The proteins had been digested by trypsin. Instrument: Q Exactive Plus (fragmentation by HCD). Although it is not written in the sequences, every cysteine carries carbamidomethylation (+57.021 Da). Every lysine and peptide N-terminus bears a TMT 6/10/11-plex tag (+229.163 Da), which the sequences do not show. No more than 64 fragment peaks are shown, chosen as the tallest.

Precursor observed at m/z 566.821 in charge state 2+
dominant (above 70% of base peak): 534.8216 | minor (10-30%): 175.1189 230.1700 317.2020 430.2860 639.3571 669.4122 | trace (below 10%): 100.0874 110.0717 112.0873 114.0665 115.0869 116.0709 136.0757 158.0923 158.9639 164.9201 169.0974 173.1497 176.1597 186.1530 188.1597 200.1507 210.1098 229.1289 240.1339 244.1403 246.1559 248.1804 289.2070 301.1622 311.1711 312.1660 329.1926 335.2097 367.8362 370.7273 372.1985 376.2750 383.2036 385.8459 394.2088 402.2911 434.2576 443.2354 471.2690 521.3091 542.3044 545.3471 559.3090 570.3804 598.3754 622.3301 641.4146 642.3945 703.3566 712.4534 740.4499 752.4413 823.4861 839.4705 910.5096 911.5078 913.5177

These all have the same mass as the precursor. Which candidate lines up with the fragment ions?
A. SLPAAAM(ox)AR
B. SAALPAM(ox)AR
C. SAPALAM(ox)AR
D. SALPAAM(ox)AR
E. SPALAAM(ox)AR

A fits best.

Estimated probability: 0.99
Peaks accounted for: immonium R-NH3 112.0873; y1-NH3 158.0923; y1 175.1189; y2-NH3 229.1289; whole tag 230.1700; int. PAA 240.1339; y2 246.1559; a1 289.2070; int. PAAA 311.1711; b1 317.2020; y3-CH4SO 329.1926; a2 402.2911; b2 430.2860; y5-CH4SO 471.2690; precursor-CH4SO²⁺ 534.8216; y6-CH4SO 542.3044; a4 570.3804; b4 598.3754; y7-CH4SO 639.3571; a5 641.4146; b5 669.4122; y7 703.3566; a6 712.4534; b6 740.4499; y8-CH4SO 752.4413; b7-CH4SO 823.4861